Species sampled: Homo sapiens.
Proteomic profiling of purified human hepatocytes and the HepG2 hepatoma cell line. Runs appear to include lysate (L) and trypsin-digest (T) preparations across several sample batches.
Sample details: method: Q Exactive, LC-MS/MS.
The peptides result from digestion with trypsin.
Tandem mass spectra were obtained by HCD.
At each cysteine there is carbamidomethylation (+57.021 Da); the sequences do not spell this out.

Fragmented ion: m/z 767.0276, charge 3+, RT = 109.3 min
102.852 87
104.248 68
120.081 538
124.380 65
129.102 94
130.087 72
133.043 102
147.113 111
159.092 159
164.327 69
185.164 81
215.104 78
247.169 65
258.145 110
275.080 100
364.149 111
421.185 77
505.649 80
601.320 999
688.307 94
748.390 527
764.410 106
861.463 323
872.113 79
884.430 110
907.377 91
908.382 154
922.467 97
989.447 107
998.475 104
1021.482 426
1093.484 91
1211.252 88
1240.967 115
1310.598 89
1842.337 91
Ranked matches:
* GSCNLSRVDSTTCLFPVEEK (highly likely, 90%)
Modifications: only the fixed ones
Calculated mass: 2298.0620 Da
Precursor error: -0.5 ppm
Matched intensity: 57%
Cleavages seen: 6 of 19
Protein match: Glutamine--fructose-6-phosphate aminotransferase [isomerizing] 1 (GFPT1, Q06210)
Protein positions: 252-271
Organism: Homo sapiens
Neutral mass: 2298.061 Da
Order taken from the database: G1-L5, S6-D9, S10-C13, P16-E19
Peak labels: {"y5": 601.320, "immonium F": 120.081, "y6": 748.390, "y7": 861.463, "y1": 147.113, "y2-H2O": 258.145, "y15^2": 884.430, "b9": 989.447, "immonium C(cam)": 133.043, "internal-CN": 275.080, "y1-H2O": 129.102, "internal-VD": 215.104, "y1-NH3": 130.087}